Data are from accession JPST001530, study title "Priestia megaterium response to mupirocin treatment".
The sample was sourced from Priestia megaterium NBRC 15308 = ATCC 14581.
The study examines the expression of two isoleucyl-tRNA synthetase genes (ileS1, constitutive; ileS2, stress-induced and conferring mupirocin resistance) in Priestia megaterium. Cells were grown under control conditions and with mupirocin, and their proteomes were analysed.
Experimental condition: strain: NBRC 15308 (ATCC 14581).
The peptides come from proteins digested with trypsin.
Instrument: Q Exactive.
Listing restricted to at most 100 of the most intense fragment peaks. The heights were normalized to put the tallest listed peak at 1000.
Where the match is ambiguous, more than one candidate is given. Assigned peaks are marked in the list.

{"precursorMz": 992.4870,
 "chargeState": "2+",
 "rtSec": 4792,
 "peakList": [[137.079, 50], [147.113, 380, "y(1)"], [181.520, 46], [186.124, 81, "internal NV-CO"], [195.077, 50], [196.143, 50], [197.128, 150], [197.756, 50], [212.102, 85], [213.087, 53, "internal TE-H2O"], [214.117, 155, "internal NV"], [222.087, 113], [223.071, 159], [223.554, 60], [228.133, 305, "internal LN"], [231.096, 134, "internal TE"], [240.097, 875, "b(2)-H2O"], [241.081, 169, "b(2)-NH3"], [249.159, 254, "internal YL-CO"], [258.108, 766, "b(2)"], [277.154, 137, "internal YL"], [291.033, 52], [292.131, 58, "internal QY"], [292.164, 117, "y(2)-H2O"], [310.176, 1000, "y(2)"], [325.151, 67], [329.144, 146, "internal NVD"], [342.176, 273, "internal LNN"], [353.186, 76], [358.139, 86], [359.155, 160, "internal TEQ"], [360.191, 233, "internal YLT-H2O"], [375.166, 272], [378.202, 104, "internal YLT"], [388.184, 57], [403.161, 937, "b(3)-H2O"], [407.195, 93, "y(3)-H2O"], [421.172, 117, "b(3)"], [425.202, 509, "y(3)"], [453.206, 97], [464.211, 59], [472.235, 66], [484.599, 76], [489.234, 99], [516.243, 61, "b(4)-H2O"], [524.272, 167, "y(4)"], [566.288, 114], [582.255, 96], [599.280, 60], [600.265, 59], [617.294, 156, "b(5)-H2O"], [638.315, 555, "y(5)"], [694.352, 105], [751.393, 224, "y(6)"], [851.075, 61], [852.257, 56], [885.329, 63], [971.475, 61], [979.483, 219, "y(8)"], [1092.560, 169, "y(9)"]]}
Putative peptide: EQYLTEQLNNINVDYK (99%)
Molecular formula: C87H134N22O31 | Precursor mass error: +0.5 ppm | Explained intensity: 78% | Cleavages seen: 10 of 15 | Source protein: Uncharacterized protein (BG04_5991, A0A0B6AHM2) | Organism: Priestia megaterium | Order not fixed by the main ion series: E1-Q2, L4-Q7